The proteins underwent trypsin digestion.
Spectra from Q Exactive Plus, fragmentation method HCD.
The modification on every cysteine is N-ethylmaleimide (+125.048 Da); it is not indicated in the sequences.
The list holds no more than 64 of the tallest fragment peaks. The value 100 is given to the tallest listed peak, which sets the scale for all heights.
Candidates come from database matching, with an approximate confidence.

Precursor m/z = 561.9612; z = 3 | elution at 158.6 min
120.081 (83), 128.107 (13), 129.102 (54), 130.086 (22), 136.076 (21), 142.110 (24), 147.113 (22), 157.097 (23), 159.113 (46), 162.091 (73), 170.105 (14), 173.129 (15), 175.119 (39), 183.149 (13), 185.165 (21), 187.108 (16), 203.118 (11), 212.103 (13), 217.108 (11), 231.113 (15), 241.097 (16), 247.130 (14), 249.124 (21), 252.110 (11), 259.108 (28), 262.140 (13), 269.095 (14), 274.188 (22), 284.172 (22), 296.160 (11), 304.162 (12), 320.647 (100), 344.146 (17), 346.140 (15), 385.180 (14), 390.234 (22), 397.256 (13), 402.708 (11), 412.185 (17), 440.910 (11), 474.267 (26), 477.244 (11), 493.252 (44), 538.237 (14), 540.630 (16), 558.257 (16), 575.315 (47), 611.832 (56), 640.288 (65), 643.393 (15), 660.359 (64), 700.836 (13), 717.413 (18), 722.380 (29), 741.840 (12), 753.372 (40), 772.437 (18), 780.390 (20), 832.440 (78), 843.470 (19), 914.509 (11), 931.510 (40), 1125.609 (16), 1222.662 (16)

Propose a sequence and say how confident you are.
HNLQM[+15.9949]LVDDLVKDK
Confidence: 0.99

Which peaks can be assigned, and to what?
129.102: y1-H2O
130.086: y1-NH3
147.113: y1
187.108: y3-NH3^2
247.130: b4^2
252.110: b2
262.140: y2
320.647: b5^2
344.146: int DDL
390.234: y3
493.252: b4
540.630: prec-CH4SO^3
640.288: b5
717.413: y6
753.372: b6
832.440: y7
931.510: y8

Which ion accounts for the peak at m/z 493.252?
The peak at m/z 493.252 is b4: the first 4 residues (HNLQ), charge 1+.

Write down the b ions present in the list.
b2, b4, b5 and b6.